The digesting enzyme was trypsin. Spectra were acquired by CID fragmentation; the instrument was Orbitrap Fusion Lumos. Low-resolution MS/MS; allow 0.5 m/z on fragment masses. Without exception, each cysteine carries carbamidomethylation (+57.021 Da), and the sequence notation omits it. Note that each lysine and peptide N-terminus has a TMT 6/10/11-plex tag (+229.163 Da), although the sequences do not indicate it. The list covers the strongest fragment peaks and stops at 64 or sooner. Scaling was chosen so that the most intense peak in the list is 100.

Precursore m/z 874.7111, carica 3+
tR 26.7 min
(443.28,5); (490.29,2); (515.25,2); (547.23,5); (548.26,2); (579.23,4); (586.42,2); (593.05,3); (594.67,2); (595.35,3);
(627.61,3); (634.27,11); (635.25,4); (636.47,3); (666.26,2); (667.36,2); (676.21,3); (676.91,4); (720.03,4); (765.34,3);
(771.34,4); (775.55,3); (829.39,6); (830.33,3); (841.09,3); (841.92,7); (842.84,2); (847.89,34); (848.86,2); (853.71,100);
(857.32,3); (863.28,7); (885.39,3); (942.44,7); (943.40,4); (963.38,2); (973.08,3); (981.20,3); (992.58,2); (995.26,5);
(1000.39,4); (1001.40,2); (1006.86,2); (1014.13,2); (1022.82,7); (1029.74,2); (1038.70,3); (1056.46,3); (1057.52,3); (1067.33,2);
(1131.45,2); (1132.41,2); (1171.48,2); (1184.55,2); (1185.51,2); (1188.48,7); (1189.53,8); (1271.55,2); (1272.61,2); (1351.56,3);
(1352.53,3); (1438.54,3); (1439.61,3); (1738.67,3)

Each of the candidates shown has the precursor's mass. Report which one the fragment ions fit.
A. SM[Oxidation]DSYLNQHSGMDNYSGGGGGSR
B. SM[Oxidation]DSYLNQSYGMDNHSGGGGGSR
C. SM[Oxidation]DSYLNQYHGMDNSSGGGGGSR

B.

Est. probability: 99%
Interpreted peaks: 490.29 -> y6; 547.23 -> y7; 634.27 -> y8; 771.34 -> y9; 885.39 -> y10; 443.28 -> y10(2+); 1000.39 -> y11; 1131.45 -> y12; 1188.48 -> y13; 594.67 -> y13(2+); 1351.56 -> y14; 676.21 -> y14(2+); 1438.54 -> y15; 579.23 -> b3; 666.26 -> b4; 829.39 -> b5; 942.44 -> b6; 1056.46 -> b7; 1184.55 -> b8; 1271.55 -> b9; 548.26 -> y7 M+1; 635.25 -> y8 M+1; 830.33 -> b5 M+1; 943.40 -> b6 M+1; 1001.40 -> y11 M+1; 1272.61 -> b9 M+1; 1352.53 -> y14 M+1; 1439.61 -> y15 M+1